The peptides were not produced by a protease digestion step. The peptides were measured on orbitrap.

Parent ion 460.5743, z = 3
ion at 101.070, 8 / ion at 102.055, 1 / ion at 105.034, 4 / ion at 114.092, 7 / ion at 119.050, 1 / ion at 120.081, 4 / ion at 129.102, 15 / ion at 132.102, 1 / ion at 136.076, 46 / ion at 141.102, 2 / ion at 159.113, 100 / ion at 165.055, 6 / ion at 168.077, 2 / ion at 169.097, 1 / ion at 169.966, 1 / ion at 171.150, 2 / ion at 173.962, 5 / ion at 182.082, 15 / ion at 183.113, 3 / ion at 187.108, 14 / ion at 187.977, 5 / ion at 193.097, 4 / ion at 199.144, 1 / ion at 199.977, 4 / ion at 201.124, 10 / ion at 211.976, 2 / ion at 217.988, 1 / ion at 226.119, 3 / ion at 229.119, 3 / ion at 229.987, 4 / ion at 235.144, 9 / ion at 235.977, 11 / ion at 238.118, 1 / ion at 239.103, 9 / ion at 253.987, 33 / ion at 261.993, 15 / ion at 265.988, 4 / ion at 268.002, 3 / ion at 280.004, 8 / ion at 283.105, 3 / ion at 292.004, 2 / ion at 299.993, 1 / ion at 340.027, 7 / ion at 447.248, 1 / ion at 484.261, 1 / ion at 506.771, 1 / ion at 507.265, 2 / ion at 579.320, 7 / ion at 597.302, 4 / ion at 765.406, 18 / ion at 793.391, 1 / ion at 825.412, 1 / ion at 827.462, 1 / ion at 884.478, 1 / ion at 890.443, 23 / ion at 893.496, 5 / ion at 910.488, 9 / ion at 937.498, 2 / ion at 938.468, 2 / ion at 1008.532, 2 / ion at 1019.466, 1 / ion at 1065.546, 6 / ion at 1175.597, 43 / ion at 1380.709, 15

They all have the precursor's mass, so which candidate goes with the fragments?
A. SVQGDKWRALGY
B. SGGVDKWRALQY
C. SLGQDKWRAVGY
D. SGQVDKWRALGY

A; SVQGDKWRALGY.

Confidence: high, 99%
Interpreted peaks: 101.070 [imm. Q]; 136.076 [imm. Y]; 159.113 [a2+]; 169.097 [b2-H2O+]; 182.082 [y1+]; 187.108 [b2+]; 239.103 [y2+]; 447.248 [y7++]; 579.320 [y5+]; 597.302 [y10++]; 765.406 [y6+]; 893.496 [y7+]; 1008.532 [y8+]; 1065.546 [y9+]; 1175.597 [y10-H2O+]